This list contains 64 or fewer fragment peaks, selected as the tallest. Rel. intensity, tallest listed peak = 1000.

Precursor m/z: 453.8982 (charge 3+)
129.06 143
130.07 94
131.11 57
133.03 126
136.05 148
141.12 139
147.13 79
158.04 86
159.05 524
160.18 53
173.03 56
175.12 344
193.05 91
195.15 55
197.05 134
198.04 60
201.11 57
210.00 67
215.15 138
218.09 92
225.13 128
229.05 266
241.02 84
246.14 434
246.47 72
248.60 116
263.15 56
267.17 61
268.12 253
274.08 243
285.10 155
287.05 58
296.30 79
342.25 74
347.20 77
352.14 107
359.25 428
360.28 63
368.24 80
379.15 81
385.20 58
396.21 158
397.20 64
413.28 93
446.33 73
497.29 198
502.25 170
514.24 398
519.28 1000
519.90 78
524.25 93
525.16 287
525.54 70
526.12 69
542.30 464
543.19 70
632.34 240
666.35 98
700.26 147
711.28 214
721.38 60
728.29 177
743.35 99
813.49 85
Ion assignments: 175.12 -> y1, 246.14 -> y2, 359.25 -> y3, 519.28 -> y4, 632.34 -> y5, 285.10 -> b2, 413.28 -> b3, 542.30 -> b4, 728.29 -> b5, 158.04 -> y1-NH3, 342.25 -> y3-NH3, 502.25 -> y4-NH3, 267.17 -> b2-H2O, 268.12 -> b2-NH3, 396.21 -> b3-NH3, 524.25 -> b4-H2O, 385.20 -> a3, 514.24 -> a4, 360.28 -> y3 13C, 543.19 -> b4 13C
Potential peptides:
1. QRQEE(cam)LC(cam)LAR, probability 90%
Precursor mass error: +0.2 ppm; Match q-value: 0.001; Precursor neutral mass: 1358.673 Da; Residues the ladder does not order: Q1-R2

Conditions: Digest: trypsin. Fragmentation type: HCD. Fragment masses are of low resolution, good to about 0.5 m/z.